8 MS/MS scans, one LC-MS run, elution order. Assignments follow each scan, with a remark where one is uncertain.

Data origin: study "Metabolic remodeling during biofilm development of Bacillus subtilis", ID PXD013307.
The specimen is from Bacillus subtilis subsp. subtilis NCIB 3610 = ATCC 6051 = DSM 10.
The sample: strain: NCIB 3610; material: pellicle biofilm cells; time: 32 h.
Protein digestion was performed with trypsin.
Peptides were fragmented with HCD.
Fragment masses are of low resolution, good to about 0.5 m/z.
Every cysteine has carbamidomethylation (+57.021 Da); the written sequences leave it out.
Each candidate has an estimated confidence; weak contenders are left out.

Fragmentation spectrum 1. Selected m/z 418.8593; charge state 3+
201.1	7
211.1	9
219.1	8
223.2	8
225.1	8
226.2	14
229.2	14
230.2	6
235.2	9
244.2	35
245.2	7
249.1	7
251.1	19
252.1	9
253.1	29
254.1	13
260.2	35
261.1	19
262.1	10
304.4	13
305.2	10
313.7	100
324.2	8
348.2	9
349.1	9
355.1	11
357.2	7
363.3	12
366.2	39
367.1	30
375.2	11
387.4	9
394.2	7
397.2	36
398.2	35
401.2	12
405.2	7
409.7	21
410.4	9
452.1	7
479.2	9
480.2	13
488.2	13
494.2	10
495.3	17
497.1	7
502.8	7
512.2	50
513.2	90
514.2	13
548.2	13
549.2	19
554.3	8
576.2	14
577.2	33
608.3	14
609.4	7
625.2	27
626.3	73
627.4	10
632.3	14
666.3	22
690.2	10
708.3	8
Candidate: FDKNDFDEPK (90%)
Calculated monoisotopic mass: 1253.5564 Da | Error: -0.3 ppm | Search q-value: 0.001
Assignments: 235.2 [a2], 244.2 [y2], 253.1 [b4++], 363.3 [a3], 488.2 [y4], 554.3 [y9++]

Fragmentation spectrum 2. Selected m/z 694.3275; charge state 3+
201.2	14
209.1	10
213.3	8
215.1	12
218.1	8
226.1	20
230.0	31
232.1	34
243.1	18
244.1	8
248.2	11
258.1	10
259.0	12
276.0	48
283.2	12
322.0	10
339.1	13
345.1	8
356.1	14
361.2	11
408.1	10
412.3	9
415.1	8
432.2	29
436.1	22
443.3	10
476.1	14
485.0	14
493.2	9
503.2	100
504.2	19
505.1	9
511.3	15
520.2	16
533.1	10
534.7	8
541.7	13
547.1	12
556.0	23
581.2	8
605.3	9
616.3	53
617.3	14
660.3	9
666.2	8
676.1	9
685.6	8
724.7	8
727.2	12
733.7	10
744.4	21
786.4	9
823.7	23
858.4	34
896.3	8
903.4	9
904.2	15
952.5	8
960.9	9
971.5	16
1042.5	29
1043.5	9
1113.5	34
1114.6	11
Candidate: CDCGPQLHAALNQIAAEGR (99%)
Calculated monoisotopic mass: 2079.9578 Da | Error: +1.4 ppm | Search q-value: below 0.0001
Assignments: 215.1 [y2-NH3], 232.1 [y2], 276.0 [b2], 361.2 [y3], 408.1 [a3], 415.1 [y4-NH3], 432.2 [y4], 436.1 [b3], 493.2 [b4], 503.2 [y5], 504.2 [y5 13C], 511.3 [b9-H2O++], 520.2 [b9++], 616.3 [y6], 617.3 [y6 13C], 660.3 [b12-H2O++], 744.4 [y7], 823.7 [y16++], 858.4 [y8], 903.4 [y17++], 960.9 [y18++], 971.5 [y9], 1042.5 [y10], 1043.5 [y10 13C], 1113.5 [y11], 1114.6 [y11 13C]

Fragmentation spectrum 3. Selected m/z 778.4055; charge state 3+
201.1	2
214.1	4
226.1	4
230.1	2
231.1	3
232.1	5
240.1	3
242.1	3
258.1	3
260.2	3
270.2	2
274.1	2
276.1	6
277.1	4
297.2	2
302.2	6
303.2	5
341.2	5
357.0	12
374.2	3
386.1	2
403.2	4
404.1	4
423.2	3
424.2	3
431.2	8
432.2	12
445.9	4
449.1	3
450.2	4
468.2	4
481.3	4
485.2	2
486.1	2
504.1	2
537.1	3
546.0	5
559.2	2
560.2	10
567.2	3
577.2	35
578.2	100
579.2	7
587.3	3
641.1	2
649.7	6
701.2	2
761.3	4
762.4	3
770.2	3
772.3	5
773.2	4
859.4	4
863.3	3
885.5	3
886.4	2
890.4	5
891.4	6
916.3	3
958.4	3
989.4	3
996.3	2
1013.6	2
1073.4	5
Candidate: RFVTEQEVTETQLANTEPLK (99%)
Calculated monoisotopic mass: 2332.1911 Da | Error: +1.5 ppm | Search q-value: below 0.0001
Assignments: 242.1 [y2-H2O], 260.2 [y2], 276.1 [a2], 357.0 [y3], 386.1 [b3-NH3], 403.2 [b3], 468.2 [y4-H2O], 587.3 [y5], 761.3 [b6], 885.5 [y8], 890.4 [b7], 1073.4 [b9-NH3]

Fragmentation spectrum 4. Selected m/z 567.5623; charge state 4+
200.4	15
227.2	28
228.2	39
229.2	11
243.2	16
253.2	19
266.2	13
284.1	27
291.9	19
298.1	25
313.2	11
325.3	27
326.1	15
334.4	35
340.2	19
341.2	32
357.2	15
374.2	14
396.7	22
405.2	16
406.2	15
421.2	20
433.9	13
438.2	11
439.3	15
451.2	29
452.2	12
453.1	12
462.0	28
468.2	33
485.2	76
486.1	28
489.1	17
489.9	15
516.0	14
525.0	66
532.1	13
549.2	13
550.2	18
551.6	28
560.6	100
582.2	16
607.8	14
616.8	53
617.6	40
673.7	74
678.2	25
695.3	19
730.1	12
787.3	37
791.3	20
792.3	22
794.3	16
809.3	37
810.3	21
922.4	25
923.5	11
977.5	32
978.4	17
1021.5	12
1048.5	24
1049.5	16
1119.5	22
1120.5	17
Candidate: KNNQPINILLAAGELEQHHK (99%)
Calculated monoisotopic mass: 2266.2182 Da | Error: +0.8 ppm | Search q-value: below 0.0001
Assignments: 243.2 [b4++ or b2], 266.2 [y2-H2O], 284.1 [y2], 291.9 [b5++], 357.2 [b3], 374.2 [y10+++], 405.2 [b7++], 421.2 [y3], 468.2 [b4-NH3], 485.2 [b4], 486.1 [b4 13C], 525.0 [y14+++ or y9++], 549.2 [y4], 560.6 [y10++], 582.2 [b5], 616.8 [y11++], 673.7 [y12++], 678.2 [y5], 695.3 [b6], 730.1 [y13++ or b14-H2O++], 787.3 [y14++], 792.3 [b7-NH3], 809.3 [b7], 810.3 [b7 13C], 922.4 [b8], 923.5 [b8 13C], 977.5 [y8], 978.4 [y8 13C], 1048.5 [y9], 1049.5 [y9 13C], 1119.5 [y10], 1120.5 [y10 13C]

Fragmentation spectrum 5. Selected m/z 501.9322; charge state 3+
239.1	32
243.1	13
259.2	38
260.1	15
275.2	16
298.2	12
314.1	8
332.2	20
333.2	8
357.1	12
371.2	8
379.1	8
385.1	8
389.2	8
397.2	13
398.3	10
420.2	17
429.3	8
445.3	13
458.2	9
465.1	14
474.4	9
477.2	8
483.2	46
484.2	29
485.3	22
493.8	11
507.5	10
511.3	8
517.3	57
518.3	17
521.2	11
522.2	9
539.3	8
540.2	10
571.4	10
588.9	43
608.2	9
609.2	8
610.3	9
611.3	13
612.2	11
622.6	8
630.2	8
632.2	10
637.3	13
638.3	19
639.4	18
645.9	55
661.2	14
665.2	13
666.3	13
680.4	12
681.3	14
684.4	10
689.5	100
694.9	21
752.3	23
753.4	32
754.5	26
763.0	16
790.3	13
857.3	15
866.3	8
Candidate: LGADIIEAGFPASSR (60%)
Assignments: 259.2 [y5++], 357.1 [b4], 420.2 [y4], 517.3 [y5], 518.3 [y5 13C], 632.2 [y12++]

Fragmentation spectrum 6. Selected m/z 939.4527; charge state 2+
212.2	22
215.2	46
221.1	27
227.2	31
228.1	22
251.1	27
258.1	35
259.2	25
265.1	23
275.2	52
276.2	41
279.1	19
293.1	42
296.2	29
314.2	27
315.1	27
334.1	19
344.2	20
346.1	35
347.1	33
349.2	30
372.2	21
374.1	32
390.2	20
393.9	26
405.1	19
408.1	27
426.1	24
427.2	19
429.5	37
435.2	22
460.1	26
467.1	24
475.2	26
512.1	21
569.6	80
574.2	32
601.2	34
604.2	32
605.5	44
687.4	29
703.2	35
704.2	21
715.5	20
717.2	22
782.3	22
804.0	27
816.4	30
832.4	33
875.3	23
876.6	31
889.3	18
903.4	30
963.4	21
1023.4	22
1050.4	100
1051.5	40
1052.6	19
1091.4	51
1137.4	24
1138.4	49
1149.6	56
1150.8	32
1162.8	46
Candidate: M(+15.99)KEDEWDDVININLK (90%)
Calculated monoisotopic mass: 1876.8877 Da | Error: +1.7 ppm | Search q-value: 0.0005
Assignments: 374.1 [y3], 405.1 [b3], 601.2 [y5]

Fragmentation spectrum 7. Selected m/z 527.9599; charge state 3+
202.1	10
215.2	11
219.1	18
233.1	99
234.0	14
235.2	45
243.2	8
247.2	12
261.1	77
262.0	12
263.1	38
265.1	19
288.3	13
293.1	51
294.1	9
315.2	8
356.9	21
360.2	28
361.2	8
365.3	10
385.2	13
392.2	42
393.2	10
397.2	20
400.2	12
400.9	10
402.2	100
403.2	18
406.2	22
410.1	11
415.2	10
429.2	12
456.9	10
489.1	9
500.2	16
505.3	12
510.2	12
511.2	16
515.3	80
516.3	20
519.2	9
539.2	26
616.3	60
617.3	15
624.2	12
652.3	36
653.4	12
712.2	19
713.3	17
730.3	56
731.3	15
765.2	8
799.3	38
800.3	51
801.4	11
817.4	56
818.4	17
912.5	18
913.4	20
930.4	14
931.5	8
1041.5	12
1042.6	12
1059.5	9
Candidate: IFVYEISNTINIR (99%)
Calculated monoisotopic mass: 1580.8562 Da | Error: +1.0 ppm | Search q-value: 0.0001
Assignments: 233.1 [a2], 261.1 [b2], 288.3 [y2], 360.2 [b3], 361.2 [b3 13C], 385.2 [y3-NH3], 402.2 [y3], 403.2 [y3 13C], 515.3 [y4], 516.3 [y4 13C], 616.3 [y5], 617.3 [y5 13C], 624.2 [a5], 652.3 [b5], 653.4 [b5 13C], 730.3 [y6], 731.3 [y6 13C], 817.4 [y7], 818.4 [y7 13C], 913.4 [y8-NH3], 930.4 [y8], 931.5 [y8 13C], 1041.5 [y9-H2O], 1059.5 [y9]

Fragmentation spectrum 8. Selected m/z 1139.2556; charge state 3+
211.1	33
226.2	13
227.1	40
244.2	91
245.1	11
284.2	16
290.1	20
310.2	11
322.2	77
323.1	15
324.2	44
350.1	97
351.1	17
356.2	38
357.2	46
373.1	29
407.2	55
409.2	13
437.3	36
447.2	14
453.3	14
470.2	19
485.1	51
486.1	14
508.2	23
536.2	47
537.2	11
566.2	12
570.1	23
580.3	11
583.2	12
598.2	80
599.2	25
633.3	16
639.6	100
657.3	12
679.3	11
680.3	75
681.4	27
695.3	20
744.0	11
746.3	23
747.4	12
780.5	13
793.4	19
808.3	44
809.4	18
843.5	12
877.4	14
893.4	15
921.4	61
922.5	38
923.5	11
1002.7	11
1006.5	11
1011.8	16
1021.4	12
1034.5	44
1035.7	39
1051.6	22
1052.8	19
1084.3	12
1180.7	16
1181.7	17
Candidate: YWGEPIPVIHWEDGTSTAVPEEELPLILPK (99%)
Calculated monoisotopic mass: 3414.7388 Da | Error: +1.8 ppm | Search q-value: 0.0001
Assignments: 227.1 [y2-NH3], 244.2 [y2], 322.2 [a2], 350.1 [b2], 351.1 [b2 13C], 357.2 [y3], 407.2 [b3], 453.3 [y4-NH3], 470.2 [y4], 508.2 [a4], 536.2 [b4], 537.2 [b4 13C], 633.3 [b5], 639.6 [y11++], 680.3 [y6], 681.4 [y6 13C], 746.3 [b6], 747.4 [b6 13C], 793.4 [y7], 843.5 [b7], 1051.6 [y9], 1180.7 [y10]